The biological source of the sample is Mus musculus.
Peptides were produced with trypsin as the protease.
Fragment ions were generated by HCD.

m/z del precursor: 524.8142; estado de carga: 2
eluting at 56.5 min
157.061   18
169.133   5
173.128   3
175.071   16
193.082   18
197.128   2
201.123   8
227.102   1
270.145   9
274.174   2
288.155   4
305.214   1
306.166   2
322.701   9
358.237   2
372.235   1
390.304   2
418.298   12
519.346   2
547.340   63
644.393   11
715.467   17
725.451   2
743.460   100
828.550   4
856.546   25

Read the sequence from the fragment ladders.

The precursor's neutral mass is 1047.614 Da, given m/z 524.8142 and charge 2+.

From the N-terminus, the b series, with one proton (1.007) as its origin:
b1 418.298: +417.291 = L/I with the terminal +304.21
b2 547.340: +129.042 = E
b3 644.393: +97.053 = P
b4 743.460: +99.067 = V
b5 856.546: +113.086 = L/I
Going from the last b ion to the whole peptide (MH+ minus water): 174.06 = perhaps S + S

Sequence with mass gaps: [+304.2071]-LEPVL(174.06 Da). L stands for leucine or isoleucine, which have the same mass.

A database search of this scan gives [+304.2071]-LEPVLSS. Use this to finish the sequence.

174.06: SS, 174.064 by calculation
Whole peptide: calculated 1047.614 Da, measured 1047.614.

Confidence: 98%
Peaks accounted for: y2 = 193.082; y3 = 306.166; b1 = 418.298; b2 = 547.340; b3 = 644.393; b4 = 743.460; b5 = 856.546; y2-H2O = 175.071; y3-H2O = 288.155; b4-H2O = 725.451; a1 = 390.304; a2 = 519.346; a4 = 715.467; a5 = 828.550; internal PV-CO = 169.133; internal LS-CO = 173.128; internal PV = 197.128; internal LS = 201.123; internal EP = 227.102; cleaved tag = 305.214